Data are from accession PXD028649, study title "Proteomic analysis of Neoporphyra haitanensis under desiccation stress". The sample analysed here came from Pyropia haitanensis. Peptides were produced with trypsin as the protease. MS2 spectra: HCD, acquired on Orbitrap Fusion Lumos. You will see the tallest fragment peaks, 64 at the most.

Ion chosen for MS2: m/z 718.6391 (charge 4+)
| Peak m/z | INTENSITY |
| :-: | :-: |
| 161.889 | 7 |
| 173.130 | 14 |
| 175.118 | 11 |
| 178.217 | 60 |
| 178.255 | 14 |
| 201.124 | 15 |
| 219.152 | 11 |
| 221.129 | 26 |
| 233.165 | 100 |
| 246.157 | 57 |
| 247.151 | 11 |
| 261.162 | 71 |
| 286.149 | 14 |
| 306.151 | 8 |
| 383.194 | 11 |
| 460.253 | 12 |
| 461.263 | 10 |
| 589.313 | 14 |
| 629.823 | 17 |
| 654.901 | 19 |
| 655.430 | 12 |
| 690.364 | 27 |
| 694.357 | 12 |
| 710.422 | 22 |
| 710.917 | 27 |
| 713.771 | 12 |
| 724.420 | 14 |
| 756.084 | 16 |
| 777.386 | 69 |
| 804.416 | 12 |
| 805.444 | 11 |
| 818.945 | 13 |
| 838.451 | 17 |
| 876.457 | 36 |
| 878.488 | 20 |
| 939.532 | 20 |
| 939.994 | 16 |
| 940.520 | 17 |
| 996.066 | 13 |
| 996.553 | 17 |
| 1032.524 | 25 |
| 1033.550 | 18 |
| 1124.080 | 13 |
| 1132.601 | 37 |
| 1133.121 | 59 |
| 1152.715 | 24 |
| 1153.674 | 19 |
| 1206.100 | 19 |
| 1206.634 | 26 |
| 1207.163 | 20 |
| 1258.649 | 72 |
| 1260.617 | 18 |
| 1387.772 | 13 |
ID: LFVTFGSEILQHLKPEGVVSTEVDAR - probable
PTMs: none
Elemental formula: C130H207N33O40
Calculated mass: 2870.5178 Da
Error: +3.3 ppm
Cleavages seen: 12 of 25
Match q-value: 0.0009
Source protein: Uncharacterized protein (I4F81_005393, A0ACC3BYP7)
Order taken from the database: L1-F2, V3-T4, G6-E8, I9-Q11, H12-K14, P15-E16, G17-V18, S20-E22, V23-D24
Ions assigned: 173.130 [internal VT-CO] | 175.118 [y1] | 201.124 [internal VT] | 233.165 [a2] | 246.157 [y2] | 261.162 [b2] | 286.149 [y5-H2O++] | 383.194 [internal PEGV] | 460.253 [y4] | 629.823 [y12++] | 777.386 [y7] | 804.416 [y22+++] | 818.945 [y15++] | 876.457 [y8] | 939.994 [b17-H2O++] | 940.520 [b17-NH3++] | 996.066 [y18++] | 1032.524 [y10] | 1124.080 [y21-NH3++] | 1132.601 [y21++] | 1133.121 [b21-H2O++] | 1206.634 [b22++] | 1258.649 [y12]